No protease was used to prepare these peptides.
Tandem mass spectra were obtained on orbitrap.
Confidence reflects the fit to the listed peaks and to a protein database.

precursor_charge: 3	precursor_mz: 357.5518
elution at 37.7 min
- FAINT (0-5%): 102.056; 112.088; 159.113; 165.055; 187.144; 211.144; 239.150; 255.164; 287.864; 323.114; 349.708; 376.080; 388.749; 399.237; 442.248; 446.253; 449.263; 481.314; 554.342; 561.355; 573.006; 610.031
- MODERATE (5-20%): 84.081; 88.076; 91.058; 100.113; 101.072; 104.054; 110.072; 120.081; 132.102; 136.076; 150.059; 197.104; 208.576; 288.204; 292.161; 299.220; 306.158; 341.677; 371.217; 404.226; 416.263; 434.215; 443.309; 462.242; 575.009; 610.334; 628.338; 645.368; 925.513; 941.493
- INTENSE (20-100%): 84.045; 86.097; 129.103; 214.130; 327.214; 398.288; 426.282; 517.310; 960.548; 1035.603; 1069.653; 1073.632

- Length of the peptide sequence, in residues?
  Length: 9 residues.

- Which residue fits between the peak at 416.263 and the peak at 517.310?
  The gap amounts to 101.047; the matching residue is threonine (T) at residue mass 101.048.

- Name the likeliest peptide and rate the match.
  GRLVQTQRL
Confidence in the match: very strong, 99%
Competing matches: none

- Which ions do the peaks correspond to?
  Imm-L/I at 86.097; a4 at 398.288; b3 at 327.214; y4 at 517.310; Imm-Q-NH3 at 84.045; b4 at 426.282; b2 at 214.130; y5-NH3 at 628.338; y3 at 416.263; a3 at 299.220; y1 at 132.102; Imm-Q at 101.072; b2-NH3 at 197.104; y2 at 288.204; y5 at 645.368; y3-NH3 at 399.237; b5 at 554.342; Imm-R-NH3 at 112.088

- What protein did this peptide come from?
  V-type proton ATPase subunit E 1 (ATP6V1E1, P36543), residues 43 to 51; it is shared, with other genes numbering 1.

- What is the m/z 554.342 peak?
  That's b5 at m/z 554.342, in other words the first 5 residues (GRLVQ), charge 1+.

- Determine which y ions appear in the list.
  y1, y2, y3, y4 and y5.

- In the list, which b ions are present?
  b2, b3, b4 and b5.